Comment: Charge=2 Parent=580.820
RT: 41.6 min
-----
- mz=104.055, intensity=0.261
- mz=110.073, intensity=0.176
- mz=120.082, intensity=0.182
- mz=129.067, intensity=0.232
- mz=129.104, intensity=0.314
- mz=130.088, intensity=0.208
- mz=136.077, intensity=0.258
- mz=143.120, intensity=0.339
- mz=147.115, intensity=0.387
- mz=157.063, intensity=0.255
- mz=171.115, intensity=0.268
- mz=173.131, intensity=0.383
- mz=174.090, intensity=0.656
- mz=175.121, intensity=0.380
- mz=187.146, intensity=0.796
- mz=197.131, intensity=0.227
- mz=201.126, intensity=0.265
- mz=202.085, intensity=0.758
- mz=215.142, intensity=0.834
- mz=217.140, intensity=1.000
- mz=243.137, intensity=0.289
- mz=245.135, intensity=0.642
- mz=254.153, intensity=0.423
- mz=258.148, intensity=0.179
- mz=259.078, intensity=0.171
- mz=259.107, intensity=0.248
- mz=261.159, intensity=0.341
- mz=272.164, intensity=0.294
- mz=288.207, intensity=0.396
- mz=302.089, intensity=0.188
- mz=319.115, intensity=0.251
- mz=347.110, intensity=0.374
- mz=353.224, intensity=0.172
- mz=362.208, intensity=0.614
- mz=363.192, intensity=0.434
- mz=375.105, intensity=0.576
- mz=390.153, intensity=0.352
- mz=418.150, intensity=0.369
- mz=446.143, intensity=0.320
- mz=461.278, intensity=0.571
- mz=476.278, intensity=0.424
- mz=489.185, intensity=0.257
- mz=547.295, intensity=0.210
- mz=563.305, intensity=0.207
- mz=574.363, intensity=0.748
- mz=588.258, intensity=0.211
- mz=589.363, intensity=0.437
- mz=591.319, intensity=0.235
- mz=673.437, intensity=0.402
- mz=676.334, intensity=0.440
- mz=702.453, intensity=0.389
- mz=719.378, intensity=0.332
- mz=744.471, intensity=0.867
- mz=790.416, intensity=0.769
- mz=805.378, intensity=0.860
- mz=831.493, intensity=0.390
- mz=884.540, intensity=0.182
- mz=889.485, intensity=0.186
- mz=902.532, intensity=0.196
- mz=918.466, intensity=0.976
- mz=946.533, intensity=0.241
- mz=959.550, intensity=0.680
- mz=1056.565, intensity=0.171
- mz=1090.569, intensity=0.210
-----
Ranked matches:
#1 NSGAEIILSEK: 0.99
Calculated monoisotopic mass: 1159.6085 Da; Share of listed intensity explained: 22%; Backbone bonds with an ion: 8 of 10; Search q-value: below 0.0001; Protein match: Site-specific recombinase, DNA invertase Pin related protein (C122C_0742, A0ABM9V8D5); Protein's organism: Leuconostoc gasicomitatum; Observed mass: 1159.625 Da; Order taken from the database: N1-S2, S9-E10
Annotation:
-----
- mz=104.055, intensity=0.261, id=?
- mz=110.073, intensity=0.176, id=?
- mz=120.082, intensity=0.182, id=?
- mz=129.067, intensity=0.232, id=?
- mz=129.104, intensity=0.314, id=y1-H2O
- mz=130.088, intensity=0.208, id=y1-NH3
- mz=136.077, intensity=0.258, id=?
- mz=143.120, intensity=0.339, id=?
- mz=147.115, intensity=0.387, id=y1
- mz=157.063, intensity=0.255, id=?
- mz=171.115, intensity=0.268, id=?
- mz=173.131, intensity=0.383, id=?
- mz=174.090, intensity=0.656, id=a2
- mz=175.121, intensity=0.380, id=?
- mz=187.146, intensity=0.796, id=?
- mz=197.131, intensity=0.227, id=?
- mz=201.126, intensity=0.265, id=?
- mz=202.085, intensity=0.758, id=b2
- mz=215.142, intensity=0.834, id=?
- mz=217.140, intensity=1.000, id=?
- mz=243.137, intensity=0.289, id=?
- mz=245.135, intensity=0.642, id=?
- mz=254.153, intensity=0.423, id=?
- mz=258.148, intensity=0.179, id=y2-H2O
- mz=259.078, intensity=0.171, id=?
- mz=259.107, intensity=0.248, id=b3
- mz=261.159, intensity=0.341, id=?
- mz=272.164, intensity=0.294, id=?
- mz=288.207, intensity=0.396, id=?
- mz=302.089, intensity=0.188, id=?
- mz=319.115, intensity=0.251, id=?
- mz=347.110, intensity=0.374, id=?
- mz=353.224, intensity=0.172, id=?
- mz=362.208, intensity=0.614, id=?
- mz=363.192, intensity=0.434, id=y3
- mz=375.105, intensity=0.576, id=?
- mz=390.153, intensity=0.352, id=?
- mz=418.150, intensity=0.369, id=?
- mz=446.143, intensity=0.320, id=?
- mz=461.278, intensity=0.571, id=?
- mz=476.278, intensity=0.424, id=y4
- mz=489.185, intensity=0.257, id=?
- mz=547.295, intensity=0.210, id=?
- mz=563.305, intensity=0.207, id=?
- mz=574.363, intensity=0.748, id=?
- mz=588.258, intensity=0.211, id=?
- mz=589.363, intensity=0.437, id=y5
- mz=591.319, intensity=0.235, id=?
- mz=673.437, intensity=0.402, id=?
- mz=676.334, intensity=0.440, id=?
- mz=702.453, intensity=0.389, id=y6
- mz=719.378, intensity=0.332, id=?
- mz=744.471, intensity=0.867, id=?
- mz=790.416, intensity=0.769, id=?
- mz=805.378, intensity=0.860, id=?
- mz=831.493, intensity=0.390, id=y7
- mz=884.540, intensity=0.182, id=?
- mz=889.485, intensity=0.186, id=?
- mz=902.532, intensity=0.196, id=y8
- mz=918.466, intensity=0.976, id=?
- mz=946.533, intensity=0.241, id=?
- mz=959.550, intensity=0.680, id=y9
- mz=1056.565, intensity=0.171, id=?
- mz=1090.569, intensity=0.210, id=?
-----

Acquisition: The proteins had been digested by trypsin. Acquisition details: instrument Q Exactive HF-X, fragmentation HCD.